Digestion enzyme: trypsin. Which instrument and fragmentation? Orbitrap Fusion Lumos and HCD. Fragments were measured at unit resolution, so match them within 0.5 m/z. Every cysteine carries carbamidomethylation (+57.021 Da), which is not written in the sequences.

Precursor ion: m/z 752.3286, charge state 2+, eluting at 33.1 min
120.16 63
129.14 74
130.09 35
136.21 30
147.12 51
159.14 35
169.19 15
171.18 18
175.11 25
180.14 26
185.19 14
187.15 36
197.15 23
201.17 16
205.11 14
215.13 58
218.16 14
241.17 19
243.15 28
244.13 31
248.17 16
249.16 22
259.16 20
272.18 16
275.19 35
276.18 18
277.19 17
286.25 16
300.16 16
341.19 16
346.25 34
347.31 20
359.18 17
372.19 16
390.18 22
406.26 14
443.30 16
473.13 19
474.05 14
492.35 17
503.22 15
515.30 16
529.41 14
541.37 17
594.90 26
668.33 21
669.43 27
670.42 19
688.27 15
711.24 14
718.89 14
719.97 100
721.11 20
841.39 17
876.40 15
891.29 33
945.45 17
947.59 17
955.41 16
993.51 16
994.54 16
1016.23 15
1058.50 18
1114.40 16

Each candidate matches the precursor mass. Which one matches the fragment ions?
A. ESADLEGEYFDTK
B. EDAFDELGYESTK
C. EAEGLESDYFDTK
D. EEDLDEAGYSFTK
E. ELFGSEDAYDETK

Chosen: E (ELFGSEDAYDETK). Count the b and y ions that match: 4 for A, 4 for B, 5 for C, 4 for D and 9 for E.

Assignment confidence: confident
Annotated peaks: 147.12 (y1), 248.17 (y2), 492.35 (y4), 841.39 (y7), 529.41 (y9++), 1114.40 (y10), 243.15 (b2), 390.18 (b3), 129.14 (y1-H2O), 359.18 (y3-H2O), 372.19 (b3-H2O), 994.54 (b9-H2O), 215.13 (a2), 120.16 (F immonium), 136.21 (Y immonium)